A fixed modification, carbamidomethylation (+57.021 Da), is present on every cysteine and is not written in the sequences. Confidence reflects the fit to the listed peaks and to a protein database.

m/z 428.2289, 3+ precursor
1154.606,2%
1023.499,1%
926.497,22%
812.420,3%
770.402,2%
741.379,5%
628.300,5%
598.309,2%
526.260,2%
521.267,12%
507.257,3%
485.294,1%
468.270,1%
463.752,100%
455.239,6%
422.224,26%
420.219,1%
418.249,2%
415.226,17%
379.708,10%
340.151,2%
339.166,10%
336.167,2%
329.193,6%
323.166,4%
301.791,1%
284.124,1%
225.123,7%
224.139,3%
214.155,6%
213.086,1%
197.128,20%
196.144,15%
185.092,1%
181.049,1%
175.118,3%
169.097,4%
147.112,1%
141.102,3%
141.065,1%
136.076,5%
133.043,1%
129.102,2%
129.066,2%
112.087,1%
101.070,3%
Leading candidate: QLDPALCRPGR [0.99]
Mods: only the fixed ones
Calculated mass: 1281.6612 Da
Error: +2.9 ppm
Backbone bonds with an ion: 9 of 10
Protein: CDC48 protein (SMACR_00109, A0A8S8ZNS3)
Species: Sordaria macrospora
Precursor neutral mass: 1281.665 Da
Termini: one end was not made by the enzyme
Residues whose order the peaks leave open: P9-G10
Peak annotations:
mz,ion
101.07,a1
112.09,immonium R-NH3
133.04,immonium C(cam)
141.10,internal PA-CO
169.10,internal PA
175.12,y1
185.09,internal DP-CO
213.09,internal DP
214.16,a2
224.14,b2-H2O
225.12,b2-NH3
284.12,internal DPA
323.17,y5 2+
329.19,y3
339.17,b3-H2O
340.15,b3-NH3
379.71,y6 2+
415.23,y7 2+
422.22,parent-H2O 3+
455.24,y8-NH3 2+
463.75,y8 2+
468.27,y4-NH3
485.29,y4
507.26,b5-H2O
521.27,y9 2+
598.31,internal PALCR
628.30,y5-NH3
741.38,y6-NH3
812.42,y7-NH3
926.50,y8
1154.61,y10

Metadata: Derived from Sordaria macrospora. Proteins were subjected to digestion with trypsin.